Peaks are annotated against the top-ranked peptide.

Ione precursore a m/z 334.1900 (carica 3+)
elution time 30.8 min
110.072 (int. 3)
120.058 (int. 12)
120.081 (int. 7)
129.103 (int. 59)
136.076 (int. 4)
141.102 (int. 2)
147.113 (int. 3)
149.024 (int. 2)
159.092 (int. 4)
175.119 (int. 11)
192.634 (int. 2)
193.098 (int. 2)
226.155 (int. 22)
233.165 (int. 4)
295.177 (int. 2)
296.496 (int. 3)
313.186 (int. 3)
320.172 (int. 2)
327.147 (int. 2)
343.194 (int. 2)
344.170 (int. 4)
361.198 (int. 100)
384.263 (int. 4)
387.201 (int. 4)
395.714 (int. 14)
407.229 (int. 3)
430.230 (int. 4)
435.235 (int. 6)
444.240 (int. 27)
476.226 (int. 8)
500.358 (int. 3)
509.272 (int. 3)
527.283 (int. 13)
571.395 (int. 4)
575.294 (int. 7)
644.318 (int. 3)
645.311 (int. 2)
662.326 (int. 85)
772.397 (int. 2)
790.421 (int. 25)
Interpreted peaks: 175.119 is y1 +R; 361.198 is y2 +W; 476.226 is y3 +D; 575.294 is y4 +V; 662.326 is y5 +S; 790.421 is y6 +K; 395.714 is y6^2+; 444.240 is y7^2+ +P; 296.496 is y7^3+; 344.170 is y2-17; 644.318 is y5-18; 387.201 is y6-17^2+; 435.235 is y7-18^2+; 226.155 is internal-PK; 295.177 is internal-PKS-18; 313.186 is internal-PKS; 430.230 is internal-KSVD; 527.283 is internal-PKSVD; 159.092 is imm W
Leading candidate: LPKSVDWR - 99%
PTMs: none
Molecular formula: C46H73N13O12
Share of listed intensity explained: 73%
Cleavages seen: 7 of 7
From protein: Cathepsin L2 (CTSV, O60911)
Precursor neutral mass: 999.548 Da
Stretches of unproven order: none

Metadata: Taxonomy: Homo sapiens. Fragmentation by HCD.